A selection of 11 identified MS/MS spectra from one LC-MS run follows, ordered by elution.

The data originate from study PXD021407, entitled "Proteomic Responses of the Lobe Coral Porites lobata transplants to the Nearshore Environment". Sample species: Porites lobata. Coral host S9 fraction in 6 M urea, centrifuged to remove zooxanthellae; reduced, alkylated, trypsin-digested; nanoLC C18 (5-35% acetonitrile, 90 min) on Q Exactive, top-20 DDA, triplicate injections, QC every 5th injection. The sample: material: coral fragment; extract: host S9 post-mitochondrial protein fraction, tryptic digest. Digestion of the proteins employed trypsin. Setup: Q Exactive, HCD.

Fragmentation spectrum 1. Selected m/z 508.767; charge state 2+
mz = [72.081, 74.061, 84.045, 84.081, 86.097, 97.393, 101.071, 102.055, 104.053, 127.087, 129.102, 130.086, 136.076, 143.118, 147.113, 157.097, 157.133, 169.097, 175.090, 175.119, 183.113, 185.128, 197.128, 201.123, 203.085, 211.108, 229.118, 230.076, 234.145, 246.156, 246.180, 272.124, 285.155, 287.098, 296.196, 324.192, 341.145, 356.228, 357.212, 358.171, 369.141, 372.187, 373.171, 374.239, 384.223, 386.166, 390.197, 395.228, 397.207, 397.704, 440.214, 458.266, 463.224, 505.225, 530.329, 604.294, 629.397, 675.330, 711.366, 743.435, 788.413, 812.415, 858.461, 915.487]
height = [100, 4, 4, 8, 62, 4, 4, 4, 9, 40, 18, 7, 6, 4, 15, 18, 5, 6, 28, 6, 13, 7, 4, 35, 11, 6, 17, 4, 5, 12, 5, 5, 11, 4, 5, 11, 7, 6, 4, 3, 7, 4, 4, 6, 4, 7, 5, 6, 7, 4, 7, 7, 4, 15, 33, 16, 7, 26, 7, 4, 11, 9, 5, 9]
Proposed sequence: EVIAVDQDK, probability 99%
Fragment annotation: imm(V) 72.081, imm(L/I) 86.097, a2 201.123, y6 675.330, y1-H2O 129.102, b2 229.118, y5 604.294, y1 147.113, y4 505.225, y7 788.413, b3-H2O 324.192, imm(K-NH3) 84.081, int. IA 185.128, y1-NH3 130.086, b4-H2O 395.228, b2-H2O 211.108, y3 390.197, int. IA-CO 157.133, y3-NH3 373.171, imm(Q) 101.071, a1 102.055, y3-H2O 372.187, imm(E-H2O) 84.045
Looks chimeric with: VGDNVGVQVK/2 at m/z 507.78, with b2 157.097, y2 246.180, b3 272.124, y3 374.239, b4 386.166, y5 530.329, y6 629.397, y7 743.435, y8 858.461, y9 915.487

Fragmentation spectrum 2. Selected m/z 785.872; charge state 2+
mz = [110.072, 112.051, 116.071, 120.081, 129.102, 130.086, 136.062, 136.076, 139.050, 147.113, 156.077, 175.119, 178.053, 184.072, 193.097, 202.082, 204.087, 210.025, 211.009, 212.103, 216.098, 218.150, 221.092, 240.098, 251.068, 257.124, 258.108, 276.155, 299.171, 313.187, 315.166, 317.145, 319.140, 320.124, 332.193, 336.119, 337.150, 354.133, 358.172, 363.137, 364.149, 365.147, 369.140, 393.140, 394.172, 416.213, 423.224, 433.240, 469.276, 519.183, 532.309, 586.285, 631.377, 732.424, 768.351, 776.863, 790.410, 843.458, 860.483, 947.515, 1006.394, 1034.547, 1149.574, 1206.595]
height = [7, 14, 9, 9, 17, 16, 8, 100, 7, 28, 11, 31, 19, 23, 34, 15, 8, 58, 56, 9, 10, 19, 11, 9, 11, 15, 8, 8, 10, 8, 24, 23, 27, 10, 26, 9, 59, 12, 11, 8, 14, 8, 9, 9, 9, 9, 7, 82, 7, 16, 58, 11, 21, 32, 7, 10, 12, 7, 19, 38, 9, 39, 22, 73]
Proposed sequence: GSGYGDSSQTVVTNAK, probability 99%
Fragment annotation: imm(Y) 136.076, y4 433.240, y12 1206.595, a4 337.150, y5 532.309, y10 1034.547, y9 947.515, int. GY-CO 193.097, y7 732.424, y1 147.113, y3 332.193, y3-NH3 315.166, int. SQT 317.145, b3-H2O 184.072, y11 1149.574, y6 631.377, y2 218.150, y8 860.483, y1-H2O 129.102, b6-H2O 519.183, y1-NH3 130.086, b3 202.082, int. GY 221.092, prec-H2O^2 776.863, int. SQ 216.098, y4-NH3 416.213, int. YGD 336.119, int. GYGD 393.140, b4 365.147, y8-NH3 843.458

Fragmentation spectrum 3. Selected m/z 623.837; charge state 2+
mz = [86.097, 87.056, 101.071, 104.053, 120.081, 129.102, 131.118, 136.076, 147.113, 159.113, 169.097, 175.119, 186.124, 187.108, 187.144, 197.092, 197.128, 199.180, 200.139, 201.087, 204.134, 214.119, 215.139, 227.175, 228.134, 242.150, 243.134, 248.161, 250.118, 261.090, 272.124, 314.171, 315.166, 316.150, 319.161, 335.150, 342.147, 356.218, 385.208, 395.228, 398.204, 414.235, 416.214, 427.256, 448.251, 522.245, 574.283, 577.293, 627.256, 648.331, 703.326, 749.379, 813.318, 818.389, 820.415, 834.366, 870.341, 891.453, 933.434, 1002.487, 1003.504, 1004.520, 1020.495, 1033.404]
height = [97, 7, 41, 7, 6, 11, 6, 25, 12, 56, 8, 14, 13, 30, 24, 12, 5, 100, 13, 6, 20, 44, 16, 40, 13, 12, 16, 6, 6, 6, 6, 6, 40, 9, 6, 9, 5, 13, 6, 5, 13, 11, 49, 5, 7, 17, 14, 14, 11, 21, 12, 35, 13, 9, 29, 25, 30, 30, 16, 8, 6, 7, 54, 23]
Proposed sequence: IIEAATAETTAR, probability 99%
Fragment annotation: a2 199.180, imm(L/I) 86.097, y10 1020.495, b2 227.175, int. AATA 315.166, y7 749.379, y9 891.453, y8 820.415, y6 648.331, y1 175.119, y5 577.293, b3 356.218, y10-H2O 1002.487, y4 448.251, int. IEAA 385.208, int. EAA 272.124, int. IEA 314.171, b4 427.256

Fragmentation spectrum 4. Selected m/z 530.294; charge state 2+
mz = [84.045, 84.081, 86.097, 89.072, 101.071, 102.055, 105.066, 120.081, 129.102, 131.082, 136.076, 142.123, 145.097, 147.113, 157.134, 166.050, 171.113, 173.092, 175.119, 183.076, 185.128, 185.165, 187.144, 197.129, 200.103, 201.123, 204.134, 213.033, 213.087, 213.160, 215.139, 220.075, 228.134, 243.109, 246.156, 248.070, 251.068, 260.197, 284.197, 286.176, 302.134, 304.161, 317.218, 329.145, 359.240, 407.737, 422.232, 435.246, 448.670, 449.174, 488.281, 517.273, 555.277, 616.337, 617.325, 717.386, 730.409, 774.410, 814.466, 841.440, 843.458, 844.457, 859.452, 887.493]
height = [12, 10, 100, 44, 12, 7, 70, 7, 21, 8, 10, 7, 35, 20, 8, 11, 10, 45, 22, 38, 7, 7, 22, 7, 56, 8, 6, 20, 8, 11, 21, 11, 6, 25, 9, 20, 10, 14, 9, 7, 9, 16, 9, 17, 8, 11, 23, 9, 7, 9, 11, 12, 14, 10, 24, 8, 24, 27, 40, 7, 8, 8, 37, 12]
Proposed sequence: TALGTVEVNR, probability 99%
Fragment annotation: imm(L/I) 86.097, b2 173.092, a2 145.097, y7 774.410, y1 175.119, imm(E-H2O) 84.045, y8 887.493, y4 517.273, y5 616.337, y8-H2O^2 435.246, y6 717.386, imm(E) 102.055, b3 286.176

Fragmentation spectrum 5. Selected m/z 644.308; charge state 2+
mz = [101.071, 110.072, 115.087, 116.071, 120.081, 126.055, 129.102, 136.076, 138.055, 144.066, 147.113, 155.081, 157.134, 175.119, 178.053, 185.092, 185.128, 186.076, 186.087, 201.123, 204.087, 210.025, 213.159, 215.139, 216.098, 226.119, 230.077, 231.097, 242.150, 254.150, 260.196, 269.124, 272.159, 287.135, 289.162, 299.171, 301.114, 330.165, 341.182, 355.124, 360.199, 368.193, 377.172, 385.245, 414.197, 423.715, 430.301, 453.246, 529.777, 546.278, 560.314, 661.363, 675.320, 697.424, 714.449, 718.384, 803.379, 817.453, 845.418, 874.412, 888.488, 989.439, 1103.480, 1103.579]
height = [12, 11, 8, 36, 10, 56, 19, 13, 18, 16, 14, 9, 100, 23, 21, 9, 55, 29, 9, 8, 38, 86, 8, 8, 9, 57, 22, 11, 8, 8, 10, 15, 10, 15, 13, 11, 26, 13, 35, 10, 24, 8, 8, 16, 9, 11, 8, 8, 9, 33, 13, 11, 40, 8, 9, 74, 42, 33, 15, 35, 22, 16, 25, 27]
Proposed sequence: LANDAQEWANR, probability 99%
Fragment annotation: a2 157.134, b2 185.128, y6 803.379, y5 675.320, y7 874.412, y4 546.278, int. AND 301.114, y9 1103.480, y3 360.199, y1 175.119, y8 989.439, y2 289.162, imm(Q) 101.071, b3 299.171, b4 414.197

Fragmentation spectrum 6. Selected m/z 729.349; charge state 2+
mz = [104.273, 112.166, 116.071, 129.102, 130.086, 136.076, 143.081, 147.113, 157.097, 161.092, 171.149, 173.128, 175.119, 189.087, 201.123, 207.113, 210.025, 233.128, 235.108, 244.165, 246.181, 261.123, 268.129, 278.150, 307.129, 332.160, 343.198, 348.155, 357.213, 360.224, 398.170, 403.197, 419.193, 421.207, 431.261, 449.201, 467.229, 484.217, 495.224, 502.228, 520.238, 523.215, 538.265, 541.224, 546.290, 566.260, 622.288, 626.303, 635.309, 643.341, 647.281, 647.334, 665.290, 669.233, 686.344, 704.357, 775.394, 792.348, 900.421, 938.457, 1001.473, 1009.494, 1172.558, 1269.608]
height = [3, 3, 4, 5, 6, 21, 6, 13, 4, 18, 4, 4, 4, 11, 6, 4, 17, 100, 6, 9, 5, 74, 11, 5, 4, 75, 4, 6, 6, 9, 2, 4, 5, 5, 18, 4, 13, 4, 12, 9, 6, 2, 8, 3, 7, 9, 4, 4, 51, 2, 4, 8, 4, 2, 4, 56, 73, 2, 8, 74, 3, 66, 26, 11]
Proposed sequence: TSPYAYAGTDANVK, probability 99%
Fragment annotation: int. PY-CO 233.128, int. PYA 332.160, y9 938.457, int. PY 261.123, y8 775.394, y10 1009.494, y7 704.357, y12^2 635.309, y11 1172.558, imm(Y) 136.076, y4 431.261, a2 161.092, y1 147.113, int. PYAY 495.224, b2 189.087, b3-H2O 268.129, y12 1269.608, b5-H2O 502.228, y3 360.224, int. PYAYA 566.260, y6 647.334, y5 546.290, int. YA 235.108, int. SPY 348.155, y1-NH3 130.086, b5 520.238, y1-H2O 129.102, int. SPYA 419.193, y2 246.181, a4 421.207, b6-H2O 665.290, y7-H2O 686.344, y12-H2O^2 626.303, b4 449.201, int. YA-CO 207.113, y3-NH3 343.198, int. YAY 398.170

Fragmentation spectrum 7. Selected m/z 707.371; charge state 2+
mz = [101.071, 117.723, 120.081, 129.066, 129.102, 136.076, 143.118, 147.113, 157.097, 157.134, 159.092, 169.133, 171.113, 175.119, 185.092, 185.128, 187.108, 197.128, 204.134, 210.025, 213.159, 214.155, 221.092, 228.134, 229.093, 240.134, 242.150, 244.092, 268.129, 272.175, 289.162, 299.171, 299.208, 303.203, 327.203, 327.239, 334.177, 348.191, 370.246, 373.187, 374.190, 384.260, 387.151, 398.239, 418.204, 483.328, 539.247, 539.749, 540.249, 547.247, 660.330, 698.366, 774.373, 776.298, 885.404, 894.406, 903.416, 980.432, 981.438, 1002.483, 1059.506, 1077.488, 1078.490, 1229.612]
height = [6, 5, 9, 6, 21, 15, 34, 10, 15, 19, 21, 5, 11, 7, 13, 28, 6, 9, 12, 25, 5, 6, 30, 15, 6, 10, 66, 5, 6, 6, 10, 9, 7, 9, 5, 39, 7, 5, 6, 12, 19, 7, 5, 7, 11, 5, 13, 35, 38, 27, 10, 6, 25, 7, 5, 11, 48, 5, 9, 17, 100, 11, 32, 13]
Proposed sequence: LAGIGVENIEENR, probability 99%
Fragment annotation: y9 1059.506, b3 242.150, y7 903.416, b2 185.128, y4 547.247, y6 774.373, a2 157.134, y8 1002.483, int. GIG 228.134, y11 1229.612, y3 418.204, y2 289.162, y5 660.330, int. AGIG 299.171, y1 175.119, prec-H2O^2 698.366, a3 214.155, y7-H2O 885.404, int. GIGV 327.203

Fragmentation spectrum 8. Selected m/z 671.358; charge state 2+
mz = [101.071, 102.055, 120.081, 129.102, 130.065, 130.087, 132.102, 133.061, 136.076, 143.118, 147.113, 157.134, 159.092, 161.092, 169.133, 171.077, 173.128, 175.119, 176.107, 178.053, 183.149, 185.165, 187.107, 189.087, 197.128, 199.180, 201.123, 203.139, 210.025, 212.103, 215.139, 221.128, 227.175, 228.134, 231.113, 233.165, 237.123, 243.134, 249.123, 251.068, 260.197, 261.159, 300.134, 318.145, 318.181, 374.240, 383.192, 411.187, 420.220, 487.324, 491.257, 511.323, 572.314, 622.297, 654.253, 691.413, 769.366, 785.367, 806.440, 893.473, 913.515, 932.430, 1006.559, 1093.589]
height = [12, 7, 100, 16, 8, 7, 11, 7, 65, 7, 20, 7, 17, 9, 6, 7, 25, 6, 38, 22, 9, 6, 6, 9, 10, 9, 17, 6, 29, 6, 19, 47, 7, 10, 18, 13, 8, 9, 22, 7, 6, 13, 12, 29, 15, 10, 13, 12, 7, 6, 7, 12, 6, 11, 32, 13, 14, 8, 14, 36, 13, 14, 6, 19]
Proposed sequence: FTSLSDGFLNLK, probability 99%
Fragment annotation: imm(F) 120.081, a2 221.128, y8 893.473, b3-H2O 318.145, b2 249.123, y1 147.113, y10 1093.589, b2-H2O 231.113, y1-H2O 129.102, int. GFL 318.181, y7 806.440, y6 691.413, y3 374.240, y1-NH3 130.087, y4 487.324, y2 260.197, y9 1006.559

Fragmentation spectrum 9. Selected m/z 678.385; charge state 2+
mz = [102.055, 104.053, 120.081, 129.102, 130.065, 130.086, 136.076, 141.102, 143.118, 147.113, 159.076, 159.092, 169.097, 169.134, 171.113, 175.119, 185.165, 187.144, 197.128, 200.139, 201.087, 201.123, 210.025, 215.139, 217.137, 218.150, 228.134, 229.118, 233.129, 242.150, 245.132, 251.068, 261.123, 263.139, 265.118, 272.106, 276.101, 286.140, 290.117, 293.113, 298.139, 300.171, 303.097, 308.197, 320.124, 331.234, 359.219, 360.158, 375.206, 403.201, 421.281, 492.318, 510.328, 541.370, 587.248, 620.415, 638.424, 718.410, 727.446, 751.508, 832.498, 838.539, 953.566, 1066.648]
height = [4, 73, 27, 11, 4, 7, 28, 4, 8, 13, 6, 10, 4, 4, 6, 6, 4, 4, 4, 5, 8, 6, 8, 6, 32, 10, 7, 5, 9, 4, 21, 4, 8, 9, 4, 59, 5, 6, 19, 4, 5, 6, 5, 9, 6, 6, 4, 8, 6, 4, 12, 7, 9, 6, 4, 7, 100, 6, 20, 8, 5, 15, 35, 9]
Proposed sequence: GTMIDSLPPLLAK, probability 99%
Fragment annotation: y6 638.424, imm(M) 104.053, b3-H2O 272.106, y9 953.566, int. MI-CO 217.137, int. MI 245.132, b3 290.117, y8 838.539, y1 147.113, int. LPPL 421.281, y1-H2O 129.102, y2 218.150, y10 1066.648, int. LPP 308.197, y7 751.508, int. MID 360.158, y1-NH3 130.086, int. PPLLA 492.318, y3 331.234, b2 159.076, y5 541.370, y2-NH3 201.123, a4 375.206, int. ID 229.118, y2-H2O 200.139, b6-H2O 587.248, b4 403.201

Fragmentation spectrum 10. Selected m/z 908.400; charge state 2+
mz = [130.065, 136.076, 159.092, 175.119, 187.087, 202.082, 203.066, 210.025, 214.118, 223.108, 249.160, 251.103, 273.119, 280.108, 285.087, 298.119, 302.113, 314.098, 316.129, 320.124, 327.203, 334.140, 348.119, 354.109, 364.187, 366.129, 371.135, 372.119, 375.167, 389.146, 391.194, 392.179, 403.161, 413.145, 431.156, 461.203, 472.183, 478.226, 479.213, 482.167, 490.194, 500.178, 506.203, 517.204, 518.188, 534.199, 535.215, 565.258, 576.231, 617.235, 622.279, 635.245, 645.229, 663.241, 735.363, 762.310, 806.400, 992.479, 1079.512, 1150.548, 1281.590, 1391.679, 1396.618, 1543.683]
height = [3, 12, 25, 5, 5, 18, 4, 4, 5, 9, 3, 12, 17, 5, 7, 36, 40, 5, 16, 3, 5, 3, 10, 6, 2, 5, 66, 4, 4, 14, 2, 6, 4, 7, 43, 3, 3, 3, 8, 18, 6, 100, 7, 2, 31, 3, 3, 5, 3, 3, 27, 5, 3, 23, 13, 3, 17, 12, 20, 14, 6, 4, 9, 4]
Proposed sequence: SNAFDMASWAIGSSSER, probability 99%
Fragment annotation: b5-NH3 518.188, y6 622.279, imm(W) 159.092, y10 1079.512, b2 202.082, y8 806.400, b3 273.119, y11 1150.548, y7 735.363, y9 992.479, y13 1396.618, y12 1281.590, y1 175.119, y5 565.258, b4-NH3 403.161, y14 1543.683, int. AFD 334.140, y4 478.226, b5 535.215, y4-NH3 461.203, b5-H2O 517.204, y3 391.194

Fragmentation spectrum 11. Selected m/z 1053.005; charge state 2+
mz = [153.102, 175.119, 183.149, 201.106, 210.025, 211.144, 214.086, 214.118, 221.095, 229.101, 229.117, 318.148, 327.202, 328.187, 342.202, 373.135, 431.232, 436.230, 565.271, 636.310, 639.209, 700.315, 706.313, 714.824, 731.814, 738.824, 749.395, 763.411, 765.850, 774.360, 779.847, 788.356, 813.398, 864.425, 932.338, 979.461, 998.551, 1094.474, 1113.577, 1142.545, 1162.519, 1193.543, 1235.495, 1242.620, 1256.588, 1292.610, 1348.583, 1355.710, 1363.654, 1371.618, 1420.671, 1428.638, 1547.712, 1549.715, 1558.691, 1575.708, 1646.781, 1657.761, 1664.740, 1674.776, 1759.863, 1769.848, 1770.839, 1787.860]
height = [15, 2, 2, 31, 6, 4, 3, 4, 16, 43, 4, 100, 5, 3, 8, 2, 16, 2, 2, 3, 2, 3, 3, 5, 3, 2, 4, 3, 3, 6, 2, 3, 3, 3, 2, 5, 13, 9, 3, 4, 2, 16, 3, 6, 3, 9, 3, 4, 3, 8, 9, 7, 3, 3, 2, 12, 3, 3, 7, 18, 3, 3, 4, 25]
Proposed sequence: IDLVDEGAVVDDDLAENFR, probability 99%
Fragment annotation: y10 1193.543, y11 1292.610, y13 1420.671, y9 1094.474, b3 342.202, y15 1664.740, b2 229.117, y6 749.395, y14 1549.715, y7 864.425, y12 1363.654, b8 813.398, y5 636.310, y3 436.230, y1 175.119, y4 565.271
Looks chimeric with: FM[Oxidation]DNDLIEDPGDIENLIK/2 at m/z 1054.00, with b5 639.209, y9 998.551, y10 1113.577, y11 1242.620, y12 1355.710